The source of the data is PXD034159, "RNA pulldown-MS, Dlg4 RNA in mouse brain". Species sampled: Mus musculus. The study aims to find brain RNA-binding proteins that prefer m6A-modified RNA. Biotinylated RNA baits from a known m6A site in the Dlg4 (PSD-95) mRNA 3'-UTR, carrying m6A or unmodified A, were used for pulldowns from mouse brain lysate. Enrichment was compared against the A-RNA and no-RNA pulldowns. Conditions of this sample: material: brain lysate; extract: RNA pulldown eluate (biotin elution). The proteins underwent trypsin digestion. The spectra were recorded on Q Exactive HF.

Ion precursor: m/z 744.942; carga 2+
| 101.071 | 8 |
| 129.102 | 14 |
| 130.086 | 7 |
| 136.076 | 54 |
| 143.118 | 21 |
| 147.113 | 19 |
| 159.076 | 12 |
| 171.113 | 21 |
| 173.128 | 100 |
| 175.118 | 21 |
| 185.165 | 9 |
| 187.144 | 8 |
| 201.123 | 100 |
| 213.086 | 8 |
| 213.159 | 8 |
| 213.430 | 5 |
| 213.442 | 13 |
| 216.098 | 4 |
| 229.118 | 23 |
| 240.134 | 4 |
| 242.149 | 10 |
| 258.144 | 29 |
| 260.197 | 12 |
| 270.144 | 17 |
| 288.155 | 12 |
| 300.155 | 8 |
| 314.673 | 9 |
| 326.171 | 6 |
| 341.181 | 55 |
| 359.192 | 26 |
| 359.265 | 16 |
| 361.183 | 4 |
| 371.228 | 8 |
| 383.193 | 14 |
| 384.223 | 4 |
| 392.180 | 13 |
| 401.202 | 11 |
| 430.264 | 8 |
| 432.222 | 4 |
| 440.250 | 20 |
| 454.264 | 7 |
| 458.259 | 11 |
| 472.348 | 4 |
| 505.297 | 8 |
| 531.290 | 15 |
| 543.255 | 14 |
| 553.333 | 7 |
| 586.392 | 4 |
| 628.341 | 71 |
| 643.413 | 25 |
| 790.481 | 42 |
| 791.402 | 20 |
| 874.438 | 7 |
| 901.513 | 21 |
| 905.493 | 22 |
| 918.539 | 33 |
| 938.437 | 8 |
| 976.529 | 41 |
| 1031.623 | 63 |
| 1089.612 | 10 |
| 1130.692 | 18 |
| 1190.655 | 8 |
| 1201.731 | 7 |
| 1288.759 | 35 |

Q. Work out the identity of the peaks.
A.
Imm-Q: 101.071
y1-H2O: 129.102
y1-NH3: 130.086
internal-AV-CO: 143.118
y1: 147.113
internal-SA: 159.076
internal-AV: 171.113
a2: 173.128
internal-VL-CO: 185.165
b2: 201.123
internal-VL: 213.159
internal-VSA-H2O: 240.134
internal-LQ: 242.149
internal-VSA: 258.144
y2: 260.197
b3-H2O: 270.144
b3: 288.155
b4-H2O: 341.181
b4: 359.192
y3: 359.265
internal-SAVL: 371.228
internal-GNIV: 384.223
a5: 430.264
internal-FGNI: 432.222
b5-H2O: 440.250
b5: 458.259
y4: 472.348
b6-H2O: 553.333
y5: 586.392
y6: 643.413
y7: 790.481
y8-NH3: 901.513
y8: 918.539
y9: 1031.623
y10: 1130.692
y11: 1201.731
y12: 1288.759

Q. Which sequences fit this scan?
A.
1. TVSAVLQFGNIVLK, almost certain, 99%
Probable co-eluting peptide: DLYANTVLSGGTTM[Oxidation]YPGIADR, charge 3, m/z 744.36; its peaks: y1 175.118, b2 229.118, y3 361.183, b3 392.180, y5 531.290, y6 628.341, y7 791.402, y8 938.437